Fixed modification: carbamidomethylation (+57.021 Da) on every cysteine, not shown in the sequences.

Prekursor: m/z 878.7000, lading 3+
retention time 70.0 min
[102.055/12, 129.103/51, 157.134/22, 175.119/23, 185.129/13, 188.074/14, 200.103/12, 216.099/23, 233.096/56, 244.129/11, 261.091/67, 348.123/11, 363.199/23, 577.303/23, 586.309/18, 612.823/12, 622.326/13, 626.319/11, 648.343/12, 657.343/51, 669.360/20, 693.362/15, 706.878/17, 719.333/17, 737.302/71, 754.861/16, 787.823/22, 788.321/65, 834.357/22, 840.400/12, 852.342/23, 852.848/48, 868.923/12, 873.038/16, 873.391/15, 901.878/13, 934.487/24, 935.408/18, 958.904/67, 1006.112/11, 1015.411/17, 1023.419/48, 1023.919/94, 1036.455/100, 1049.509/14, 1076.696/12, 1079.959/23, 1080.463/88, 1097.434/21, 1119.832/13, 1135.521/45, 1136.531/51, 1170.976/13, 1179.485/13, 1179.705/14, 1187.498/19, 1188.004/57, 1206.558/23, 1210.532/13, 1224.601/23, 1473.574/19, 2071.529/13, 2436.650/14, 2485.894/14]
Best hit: MESQLENVETPMSYKCNECER
Probability: 99%
Modifications: only the fixed ones
Formula: C105H168N30O41S4
Theoretical neutral mass: 2633.0866 Da
Precursor error: -3.2 ppm
Intensity explained: 33%
Protein match: Zinc finger protein with KRAB and SCAN domains 3 (ZKSCAN3, Q9BRR0)
Measured neutral mass: 2633.078 Da
Order taken from the database: M1-E2, P11-E20
Fragment ions:
1023.919 y16^2+ isotope
737.302 y11^2+
958.904 y15^2+
261.091 b2
233.096 a2
1023.419 y16^2+
852.342 y13^2+
175.119 y1
1079.959 y17^2+
787.823 y12^2+
1473.574 y11
1187.498 y19^2+
873.038 parent-17^3+
901.878 y14^2+
102.055 immonium E
348.123 b3

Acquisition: The sample originates from Homo sapiens. Experimental condition: strain: K562; material: cytoplasmic fraction; extract: total protein; method: nanoLC-MS/MS Q Exactive Plus, data-dependent. Proteolysis: trypsin. The peptide ions were fragmented by HCD.